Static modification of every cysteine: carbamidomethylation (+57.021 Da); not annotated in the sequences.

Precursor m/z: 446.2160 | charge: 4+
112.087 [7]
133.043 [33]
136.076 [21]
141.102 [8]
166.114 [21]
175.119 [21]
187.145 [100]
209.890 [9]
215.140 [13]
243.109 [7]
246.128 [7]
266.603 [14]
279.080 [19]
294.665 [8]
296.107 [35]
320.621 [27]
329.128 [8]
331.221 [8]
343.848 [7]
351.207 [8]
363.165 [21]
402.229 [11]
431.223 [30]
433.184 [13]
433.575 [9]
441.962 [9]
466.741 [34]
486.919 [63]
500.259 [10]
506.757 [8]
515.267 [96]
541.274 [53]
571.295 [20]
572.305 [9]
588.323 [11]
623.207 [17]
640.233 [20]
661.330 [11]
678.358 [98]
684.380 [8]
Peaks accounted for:
y9++ 515.267
y12+++ 486.919
y13+++ 541.274
a2 296.107
y8++ 466.741
a1 133.043
y7++ 431.223
b4++ 320.621
imm Y 136.076
y2++ 166.114
y1 175.119
y5-NH3 571.295
b4 640.233
b4-NH3 623.207
y5 588.323
y4-NH3 500.259
y11+++ 433.575
precursor-NH3++++ 441.962
y5++ 294.665
y2 331.221
y6++ 351.207
y9-NH3++ 506.757
y6-NH3 684.380
int PAC 329.128
imm R-NH3 112.087
y9+++ 343.848
ID: CYCRIPACIAGERR
Probability: 99%
PTMs: only the fixed ones
Error: +3.7 ppm
Intensity explained: 64%
Bond coverage: 11 of 13
Measured neutral mass: 1780.835 Da

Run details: Taxonomy: Homo sapiens. Conditions of this sample: material: stimulated saliva; extract: LysC and trypsin digest; method: nano-LC C18 reversed phase, Q Exactive HF, top12 DDA HCD. Fragmentation used: HCD.